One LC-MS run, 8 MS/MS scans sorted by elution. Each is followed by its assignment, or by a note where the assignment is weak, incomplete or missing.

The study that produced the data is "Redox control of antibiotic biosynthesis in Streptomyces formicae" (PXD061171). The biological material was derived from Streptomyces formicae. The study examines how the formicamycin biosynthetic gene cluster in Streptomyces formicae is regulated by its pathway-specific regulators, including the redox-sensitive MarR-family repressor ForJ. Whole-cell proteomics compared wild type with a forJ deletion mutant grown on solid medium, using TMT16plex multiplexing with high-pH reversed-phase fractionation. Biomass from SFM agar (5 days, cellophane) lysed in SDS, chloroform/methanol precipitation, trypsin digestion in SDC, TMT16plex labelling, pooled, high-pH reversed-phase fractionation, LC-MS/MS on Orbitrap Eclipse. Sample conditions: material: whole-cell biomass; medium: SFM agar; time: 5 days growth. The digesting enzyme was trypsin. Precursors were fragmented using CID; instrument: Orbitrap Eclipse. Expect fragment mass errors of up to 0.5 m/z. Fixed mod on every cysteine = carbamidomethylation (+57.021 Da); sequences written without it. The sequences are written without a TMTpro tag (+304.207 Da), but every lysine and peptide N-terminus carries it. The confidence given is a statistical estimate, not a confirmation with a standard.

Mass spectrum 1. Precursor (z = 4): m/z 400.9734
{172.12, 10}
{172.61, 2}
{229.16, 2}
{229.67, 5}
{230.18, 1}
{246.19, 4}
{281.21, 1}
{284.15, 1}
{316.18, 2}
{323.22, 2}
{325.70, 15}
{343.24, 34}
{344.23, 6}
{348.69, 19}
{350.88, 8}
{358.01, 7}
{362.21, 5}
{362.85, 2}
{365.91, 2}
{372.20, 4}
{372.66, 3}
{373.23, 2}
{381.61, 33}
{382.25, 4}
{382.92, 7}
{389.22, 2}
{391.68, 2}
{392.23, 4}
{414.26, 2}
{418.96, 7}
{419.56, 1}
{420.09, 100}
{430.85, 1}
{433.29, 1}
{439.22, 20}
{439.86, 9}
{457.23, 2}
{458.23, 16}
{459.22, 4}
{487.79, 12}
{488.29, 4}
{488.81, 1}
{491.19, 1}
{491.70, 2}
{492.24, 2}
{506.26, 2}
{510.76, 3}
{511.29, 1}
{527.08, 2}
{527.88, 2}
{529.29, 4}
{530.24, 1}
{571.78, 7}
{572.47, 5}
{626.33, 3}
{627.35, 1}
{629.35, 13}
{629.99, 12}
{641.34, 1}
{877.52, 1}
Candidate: ANHHLPPADPAR via the M+1 peak [high, 90%]
Fragment matches: {"y2": 246.19, "y3": 343.24, "y3(2+)": 172.12, "y4": 458.23, "y4(2+)": 229.67, "y5": 529.29, "y6": 626.33, "y7(2+)": 362.21, "y8(2+)": 418.96, "b4(2+)": 382.92, "b5(2+)": 439.22, "b8(2+)": 571.78, "b8(3+)": 381.61, "b9(2+)": 629.35, "b9(3+)": 420.09, "y4 iso1": 459.22, "y5 iso1": 530.24}

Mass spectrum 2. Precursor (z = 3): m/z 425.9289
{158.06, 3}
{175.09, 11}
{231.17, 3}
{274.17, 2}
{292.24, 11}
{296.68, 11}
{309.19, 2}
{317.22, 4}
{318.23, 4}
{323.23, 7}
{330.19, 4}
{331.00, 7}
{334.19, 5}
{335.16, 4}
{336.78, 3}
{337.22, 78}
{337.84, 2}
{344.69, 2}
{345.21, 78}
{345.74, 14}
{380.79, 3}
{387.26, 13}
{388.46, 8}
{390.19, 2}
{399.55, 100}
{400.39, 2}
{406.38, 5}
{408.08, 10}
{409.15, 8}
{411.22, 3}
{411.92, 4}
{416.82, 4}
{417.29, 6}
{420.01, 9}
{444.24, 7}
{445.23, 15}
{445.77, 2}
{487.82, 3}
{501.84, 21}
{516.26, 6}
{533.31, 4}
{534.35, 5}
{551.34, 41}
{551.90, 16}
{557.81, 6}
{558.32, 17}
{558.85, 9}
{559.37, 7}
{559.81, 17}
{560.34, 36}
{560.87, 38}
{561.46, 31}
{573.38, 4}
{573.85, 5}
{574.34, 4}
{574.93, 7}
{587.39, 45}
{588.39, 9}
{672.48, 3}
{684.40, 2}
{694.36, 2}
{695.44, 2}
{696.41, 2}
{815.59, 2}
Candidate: RLDAELVR [high, 95%]
Fragment matches: {"y1": 175.09, "y2": 274.17, "y3": 387.26, "y4": 516.26, "y5": 587.39, "y7": 815.59, "y7(2+)": 408.08, "b3(2+)": 345.21, "b4(2+)": 380.79, "b5(2+)": 445.23, "b6(2+)": 501.84, "b7(2+)": 551.34, "prec-H2O(3+)": 420.01, "y5 iso1": 588.39}

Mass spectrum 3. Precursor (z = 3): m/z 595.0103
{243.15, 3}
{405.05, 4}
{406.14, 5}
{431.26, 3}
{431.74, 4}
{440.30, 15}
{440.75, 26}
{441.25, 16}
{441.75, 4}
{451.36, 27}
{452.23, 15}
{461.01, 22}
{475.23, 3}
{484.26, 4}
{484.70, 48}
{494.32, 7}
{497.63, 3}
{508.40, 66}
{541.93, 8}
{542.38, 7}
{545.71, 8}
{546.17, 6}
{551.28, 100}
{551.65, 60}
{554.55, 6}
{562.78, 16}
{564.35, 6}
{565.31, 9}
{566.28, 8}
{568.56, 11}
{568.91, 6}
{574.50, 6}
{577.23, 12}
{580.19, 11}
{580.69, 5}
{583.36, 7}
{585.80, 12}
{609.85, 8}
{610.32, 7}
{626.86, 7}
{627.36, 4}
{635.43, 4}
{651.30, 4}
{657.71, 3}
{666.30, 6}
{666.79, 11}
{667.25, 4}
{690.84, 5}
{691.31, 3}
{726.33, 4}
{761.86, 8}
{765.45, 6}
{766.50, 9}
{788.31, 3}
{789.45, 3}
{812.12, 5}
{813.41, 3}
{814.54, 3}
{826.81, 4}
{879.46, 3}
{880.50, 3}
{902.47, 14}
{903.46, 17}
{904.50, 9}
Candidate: no confident match

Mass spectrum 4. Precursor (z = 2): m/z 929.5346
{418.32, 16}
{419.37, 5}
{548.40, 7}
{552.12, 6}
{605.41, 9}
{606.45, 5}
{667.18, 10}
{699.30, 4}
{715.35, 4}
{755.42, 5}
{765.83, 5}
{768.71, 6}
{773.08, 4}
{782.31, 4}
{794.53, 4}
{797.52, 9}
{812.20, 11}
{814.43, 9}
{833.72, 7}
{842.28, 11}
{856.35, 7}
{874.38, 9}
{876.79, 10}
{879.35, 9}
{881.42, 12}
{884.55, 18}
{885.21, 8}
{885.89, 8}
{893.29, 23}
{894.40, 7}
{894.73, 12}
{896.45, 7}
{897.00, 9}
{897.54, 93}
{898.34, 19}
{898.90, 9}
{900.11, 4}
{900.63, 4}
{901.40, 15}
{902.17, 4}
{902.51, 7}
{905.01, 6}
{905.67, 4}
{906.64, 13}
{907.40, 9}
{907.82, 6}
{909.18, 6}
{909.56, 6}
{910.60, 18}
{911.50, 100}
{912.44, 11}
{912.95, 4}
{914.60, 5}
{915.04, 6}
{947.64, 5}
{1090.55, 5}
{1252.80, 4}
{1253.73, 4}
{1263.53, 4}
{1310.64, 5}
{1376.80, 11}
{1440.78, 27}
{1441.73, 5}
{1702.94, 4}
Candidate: unidentified

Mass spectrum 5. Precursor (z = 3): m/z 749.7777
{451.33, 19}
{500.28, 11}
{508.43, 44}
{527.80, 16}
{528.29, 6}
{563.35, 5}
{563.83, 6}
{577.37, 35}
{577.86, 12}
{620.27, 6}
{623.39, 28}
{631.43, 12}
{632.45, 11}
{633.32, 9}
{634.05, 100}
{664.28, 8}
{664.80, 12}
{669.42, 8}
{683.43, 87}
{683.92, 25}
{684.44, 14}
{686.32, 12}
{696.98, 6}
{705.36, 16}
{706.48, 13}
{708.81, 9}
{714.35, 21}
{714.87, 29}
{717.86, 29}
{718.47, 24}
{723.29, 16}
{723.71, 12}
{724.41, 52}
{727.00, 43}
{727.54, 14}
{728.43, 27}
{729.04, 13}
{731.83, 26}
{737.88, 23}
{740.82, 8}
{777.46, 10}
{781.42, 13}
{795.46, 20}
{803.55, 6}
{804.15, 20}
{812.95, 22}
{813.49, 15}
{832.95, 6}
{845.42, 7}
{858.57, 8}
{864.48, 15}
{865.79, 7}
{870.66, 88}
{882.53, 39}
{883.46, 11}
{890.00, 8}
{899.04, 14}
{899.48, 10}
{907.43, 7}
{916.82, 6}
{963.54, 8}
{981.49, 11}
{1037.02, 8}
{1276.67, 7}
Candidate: unassigned

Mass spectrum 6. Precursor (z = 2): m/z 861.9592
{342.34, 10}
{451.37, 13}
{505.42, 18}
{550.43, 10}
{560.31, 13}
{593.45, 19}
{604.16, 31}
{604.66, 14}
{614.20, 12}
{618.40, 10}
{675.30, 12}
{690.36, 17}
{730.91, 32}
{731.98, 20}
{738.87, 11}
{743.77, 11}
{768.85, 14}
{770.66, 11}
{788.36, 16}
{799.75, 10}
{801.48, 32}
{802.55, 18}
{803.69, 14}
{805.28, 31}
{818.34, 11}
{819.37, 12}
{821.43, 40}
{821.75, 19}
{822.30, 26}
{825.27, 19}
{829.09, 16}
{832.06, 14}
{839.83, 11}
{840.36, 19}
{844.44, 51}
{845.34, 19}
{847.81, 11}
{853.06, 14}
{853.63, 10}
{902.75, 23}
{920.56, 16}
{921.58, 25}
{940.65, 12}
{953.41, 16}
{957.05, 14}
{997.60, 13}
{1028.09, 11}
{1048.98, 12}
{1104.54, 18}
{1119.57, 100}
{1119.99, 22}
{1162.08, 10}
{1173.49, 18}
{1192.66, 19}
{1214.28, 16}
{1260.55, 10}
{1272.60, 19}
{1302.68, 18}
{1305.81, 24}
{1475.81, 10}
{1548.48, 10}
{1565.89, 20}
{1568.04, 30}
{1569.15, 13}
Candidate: no peptide assigned

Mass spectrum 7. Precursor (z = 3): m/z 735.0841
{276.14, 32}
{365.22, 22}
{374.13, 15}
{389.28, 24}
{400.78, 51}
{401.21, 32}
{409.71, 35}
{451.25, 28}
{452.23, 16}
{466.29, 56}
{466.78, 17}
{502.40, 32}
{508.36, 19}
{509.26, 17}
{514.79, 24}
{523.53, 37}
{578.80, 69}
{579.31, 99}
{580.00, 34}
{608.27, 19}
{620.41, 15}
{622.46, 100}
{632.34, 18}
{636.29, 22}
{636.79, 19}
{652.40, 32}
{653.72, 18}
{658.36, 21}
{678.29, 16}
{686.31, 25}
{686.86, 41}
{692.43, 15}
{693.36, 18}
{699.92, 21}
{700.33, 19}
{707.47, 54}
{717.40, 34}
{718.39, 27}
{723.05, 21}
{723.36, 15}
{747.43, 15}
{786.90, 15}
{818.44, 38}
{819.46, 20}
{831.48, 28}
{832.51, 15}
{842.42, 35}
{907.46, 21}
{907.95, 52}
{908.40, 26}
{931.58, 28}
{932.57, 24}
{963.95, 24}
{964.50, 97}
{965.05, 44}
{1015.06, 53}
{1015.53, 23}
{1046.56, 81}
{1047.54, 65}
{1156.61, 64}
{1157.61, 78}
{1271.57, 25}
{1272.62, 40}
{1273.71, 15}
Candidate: VAGGGTALDPEVVTELLTR via the M+1 peak [high, 90%]
Fragment matches: {"y2": 276.14, "y3": 389.28, "y4": 502.40, "y7": 831.48, "y10": 1156.61, "y10(2+)": 579.31, "y11": 1271.57, "y11(2+)": 636.29, "y12(2+)": 693.36, "b6": 747.43, "b7": 818.44, "b8": 931.58, "b9": 1046.56, "b11": 1272.62, "b12(2+)": 686.86, "b14(2+)": 786.90, "b16(2+)": 907.95, "b17(2+)": 964.50, "b18(2+)": 1015.06, "b9-H2O(2+)": 514.79, "b7 iso1": 819.46, "y7 iso1": 832.51, "b9 iso1": 1047.54, "b11 iso1": 1273.71}

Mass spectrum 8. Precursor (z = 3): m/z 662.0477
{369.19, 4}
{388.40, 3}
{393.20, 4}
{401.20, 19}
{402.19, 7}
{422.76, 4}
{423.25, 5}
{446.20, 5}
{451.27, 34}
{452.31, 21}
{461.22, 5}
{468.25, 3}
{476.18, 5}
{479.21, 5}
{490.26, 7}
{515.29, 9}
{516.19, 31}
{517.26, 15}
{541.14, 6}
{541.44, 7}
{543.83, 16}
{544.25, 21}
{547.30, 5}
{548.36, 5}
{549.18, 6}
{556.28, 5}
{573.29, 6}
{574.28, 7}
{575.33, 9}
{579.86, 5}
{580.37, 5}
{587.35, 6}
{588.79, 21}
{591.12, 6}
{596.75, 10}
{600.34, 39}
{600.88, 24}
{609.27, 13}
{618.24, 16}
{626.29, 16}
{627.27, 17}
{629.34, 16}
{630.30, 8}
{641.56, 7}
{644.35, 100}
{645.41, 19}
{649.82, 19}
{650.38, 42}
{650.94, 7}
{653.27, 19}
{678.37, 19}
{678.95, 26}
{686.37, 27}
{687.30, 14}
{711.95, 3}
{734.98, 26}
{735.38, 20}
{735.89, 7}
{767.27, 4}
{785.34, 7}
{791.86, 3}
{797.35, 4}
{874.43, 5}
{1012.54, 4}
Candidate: TPVELLELVGLDPER [high, 90%]
Fragment matches: {"y3": 401.20, "y4": 516.19, "y5": 629.34, "y6": 686.37, "y7": 785.34, "y7(2+)": 393.20, "y11(2+)": 627.27, "b7(2+)": 544.25, "b8(2+)": 600.34, "b9(2+)": 650.38, "b10(2+)": 678.37, "b11(2+)": 734.98, "y3 iso1": 402.19, "y5 iso1": 630.30, "y6 iso1": 687.30}